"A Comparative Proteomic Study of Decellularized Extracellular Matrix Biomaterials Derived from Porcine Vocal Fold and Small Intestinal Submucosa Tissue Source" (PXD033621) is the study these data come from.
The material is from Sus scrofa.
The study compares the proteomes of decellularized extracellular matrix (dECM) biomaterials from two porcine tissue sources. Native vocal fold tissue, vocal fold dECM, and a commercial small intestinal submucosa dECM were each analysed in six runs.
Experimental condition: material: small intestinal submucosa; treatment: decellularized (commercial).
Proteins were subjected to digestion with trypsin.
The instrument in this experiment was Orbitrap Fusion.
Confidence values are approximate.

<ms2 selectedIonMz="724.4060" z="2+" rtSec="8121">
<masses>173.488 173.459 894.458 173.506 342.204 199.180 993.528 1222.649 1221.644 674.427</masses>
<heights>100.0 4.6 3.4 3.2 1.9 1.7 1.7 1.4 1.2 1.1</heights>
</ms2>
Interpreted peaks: 199.180 a(2); 342.204 b(3); 894.458 y(8); 993.528 y(9); 1221.644 y(11); 1222.649 y(11) isotope
Possible sequences: {"LLDLVFLLDGSDK": "90%"}
PTMs: none | Formula: C67H110N14O21 | Calculated monoisotopic mass: 1446.7970 Da | Precursor mass error: +0.3 ppm | Cleavages seen: 4 of 12 | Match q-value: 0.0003 | Observed mass: 1446.797 Da